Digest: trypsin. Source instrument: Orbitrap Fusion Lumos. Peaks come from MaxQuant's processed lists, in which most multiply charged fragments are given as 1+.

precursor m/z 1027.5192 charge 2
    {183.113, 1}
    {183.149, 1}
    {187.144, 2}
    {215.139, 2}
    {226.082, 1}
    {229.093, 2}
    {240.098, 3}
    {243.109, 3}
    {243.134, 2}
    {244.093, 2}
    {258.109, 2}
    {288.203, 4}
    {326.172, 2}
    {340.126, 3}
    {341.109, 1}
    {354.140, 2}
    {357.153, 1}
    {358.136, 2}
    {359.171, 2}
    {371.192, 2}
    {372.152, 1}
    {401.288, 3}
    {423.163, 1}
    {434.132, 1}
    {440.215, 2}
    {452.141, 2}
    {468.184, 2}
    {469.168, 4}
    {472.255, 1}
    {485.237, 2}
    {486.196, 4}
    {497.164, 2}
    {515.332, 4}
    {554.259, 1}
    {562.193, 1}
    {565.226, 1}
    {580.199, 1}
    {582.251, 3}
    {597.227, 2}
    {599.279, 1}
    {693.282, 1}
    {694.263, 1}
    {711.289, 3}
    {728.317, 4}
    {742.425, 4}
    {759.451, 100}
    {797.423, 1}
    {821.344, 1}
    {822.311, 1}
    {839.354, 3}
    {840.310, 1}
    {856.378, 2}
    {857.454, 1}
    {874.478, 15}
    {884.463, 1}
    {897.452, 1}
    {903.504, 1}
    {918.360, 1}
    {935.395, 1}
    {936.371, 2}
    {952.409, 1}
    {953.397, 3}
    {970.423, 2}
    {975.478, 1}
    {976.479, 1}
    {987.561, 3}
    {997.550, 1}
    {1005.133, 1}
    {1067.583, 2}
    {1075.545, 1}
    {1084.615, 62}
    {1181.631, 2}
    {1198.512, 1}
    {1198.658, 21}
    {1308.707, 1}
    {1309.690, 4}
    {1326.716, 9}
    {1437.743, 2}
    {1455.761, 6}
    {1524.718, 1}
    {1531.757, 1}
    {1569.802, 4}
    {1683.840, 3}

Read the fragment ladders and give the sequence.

In neutral form, the 2+ precursor at m/z 1027.5192 has a mass of 2053.024 Da.

The y-ion series, read from the C-terminus, with a start of 19.018 (water plus a proton):
y2 288.203: +269.185 = a gap consistent with L/I + R
y3 401.288: +113.085 = L/I
y4 515.332: +114.044 = N
y6 759.451: +244.119 = a gap consistent with F + P, or L/I + M
y7 874.478: +115.027 = D
y8 987.561: +113.083 = L/I
y9 1084.615: +97.054 = P
y10 1198.658: +114.043 = N
y11 1326.716: +128.058 = Q
y12 1455.761: +129.045 = E
y13 1569.802: +114.041 = N
y14 1683.840: +114.038 = N
MH+ minus the last y ion: 370.19 = a stretch of undetermined residues

b ladder, starting at 1.007 for a proton, read from the N-terminus:
b2 243.134: +242.127 = a gap consistent with E + L/I, or K + N
b3 371.192: +128.058 = Q
b4 485.237: +114.045 = N
b5 599.279: +114.042 = N
b6 728.317: +129.038 = E
b7 856.378: +128.061 = Q
b8 970.423: +114.045 = N

What the steps support is <242.127>QNNEQNPLD<244.119>NL<269.185>; they leave the rest open. Any L could be I.

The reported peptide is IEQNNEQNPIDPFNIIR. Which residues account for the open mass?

242.127: IE, 242.127 by calculation
244.119: PF, 244.121 by calculation
269.185: IR, 269.185 by calculation
Whole peptide: calculated 2053.023 Da, measured 2053.024.

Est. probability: 0.99
Fragment matches: 288.203 y2; 401.288 y3; 515.332 y4; 759.451 y6; 874.478 y7; 987.561 y8; 1084.615 y9; 1198.658 y10; 1326.716 y11; 1455.761 y12; 1569.802 y13; 1683.840 y14; 243.134 b2; 371.192 b3; 485.237 b4; 599.279 b5; 728.317 b6; 856.378 b7; 970.423 b8; 742.425 y6-NH3; 857.454 y7-NH3; 1067.583 y9-NH3; 1181.631 y10-NH3; 1308.707 y11-H2O; 1309.690 y11-NH3; 1437.743 y12-H2O; 897.452 y15-H2O^2; 582.251 b5-NH3; 711.289 b6-NH3; 839.354 b7-NH3; 952.409 b8-H2O; 953.397 b8-NH3; 215.139 a2; 226.082 internal-NE-H2O; 229.093 internal-NN; 240.098 internal-EQ-H2O; 243.109 internal-QN; 244.093 internal-NE; 258.109 internal-EQ; 326.172 internal-PID; 340.126 internal-NNE-H2O; 354.140 internal-EQN-H2O; 357.153 internal-QNN; 358.136 internal-NNE; 359.171 internal-PFN; 372.152 internal-EQN; 440.215 internal-NPID; 472.255 internal-PFNI; 486.196 internal-EQNN